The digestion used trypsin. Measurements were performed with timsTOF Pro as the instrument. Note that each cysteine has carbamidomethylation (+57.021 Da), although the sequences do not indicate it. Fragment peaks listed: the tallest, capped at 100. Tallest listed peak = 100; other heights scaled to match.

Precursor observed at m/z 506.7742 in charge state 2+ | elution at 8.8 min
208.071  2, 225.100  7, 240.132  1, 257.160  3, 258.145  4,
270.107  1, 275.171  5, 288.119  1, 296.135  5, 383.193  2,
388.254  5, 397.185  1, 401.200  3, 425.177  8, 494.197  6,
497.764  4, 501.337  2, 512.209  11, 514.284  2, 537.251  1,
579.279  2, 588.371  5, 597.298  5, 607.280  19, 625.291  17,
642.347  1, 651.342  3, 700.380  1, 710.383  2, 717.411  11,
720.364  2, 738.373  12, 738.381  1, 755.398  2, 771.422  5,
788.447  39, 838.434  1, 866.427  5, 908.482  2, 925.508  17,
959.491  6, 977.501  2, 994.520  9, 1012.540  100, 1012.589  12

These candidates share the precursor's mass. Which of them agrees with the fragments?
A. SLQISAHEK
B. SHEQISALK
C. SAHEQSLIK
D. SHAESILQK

D (SHAESILQK). Series b and y, matched ions: 2 for A, 4 for B, 6 for C and 14 for D.

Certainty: very strong, 99%
Ions assigned: b2 at 225.100; y2-H2O at 257.160; y2-NH3 at 258.145; int. AES-H2O at 270.107; y2 at 275.171; int. AES at 288.119; b3 at 296.135; y3 at 388.254; int. AESI at 401.200; b4 at 425.177; b5-H2O at 494.197; parent-H2O(2+) at 497.764; y4 at 501.337; b5 at 512.209; y5 at 588.371; a6 at 597.298; b6-H2O at 607.280; b6 at 625.291; y6-NH3 at 700.380; a7 at 710.383; y6 at 717.411; b7-H2O at 720.364; b7 at 738.381; y7-NH3 at 771.422; y7 at 788.447; a8 at 838.434; b8 at 866.427; y8-NH3 at 908.482; y8 at 925.508; parent at 1012.540